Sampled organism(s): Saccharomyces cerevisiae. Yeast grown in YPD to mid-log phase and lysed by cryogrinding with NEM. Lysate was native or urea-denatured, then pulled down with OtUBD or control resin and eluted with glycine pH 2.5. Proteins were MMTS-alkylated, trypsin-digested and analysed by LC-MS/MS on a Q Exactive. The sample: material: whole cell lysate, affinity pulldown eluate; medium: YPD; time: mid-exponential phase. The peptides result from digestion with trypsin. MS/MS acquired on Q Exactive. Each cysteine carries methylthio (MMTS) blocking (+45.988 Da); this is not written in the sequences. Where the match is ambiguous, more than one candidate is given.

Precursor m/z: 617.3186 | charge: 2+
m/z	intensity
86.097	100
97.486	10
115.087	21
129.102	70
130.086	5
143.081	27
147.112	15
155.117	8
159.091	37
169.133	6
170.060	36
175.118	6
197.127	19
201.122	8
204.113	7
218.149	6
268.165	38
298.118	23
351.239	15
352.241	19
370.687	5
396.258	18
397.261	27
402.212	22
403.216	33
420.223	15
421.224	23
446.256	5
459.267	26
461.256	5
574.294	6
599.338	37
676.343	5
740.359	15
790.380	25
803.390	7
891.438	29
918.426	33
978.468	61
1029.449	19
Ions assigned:
86.097 imm(L/I)
129.102 y(1)-H2O
978.468 y(9)
891.438 y(8)
143.081 b(2)
790.380 y(7)
115.087 a(2)
147.112 y(1)
201.122 y(2)-NH3
218.149 y(2)
130.086 y(1)-NH3
676.343 y(6)
446.256 y(4)
Best match: AALSTNETEVAK 0.99
Theoretical neutral mass: 1232.6248 Da
Bonds covered: 8 of 11
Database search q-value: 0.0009
Measured neutral mass: 1232.623 Da
Order not shown by the fragments: E7-T8, E9-V10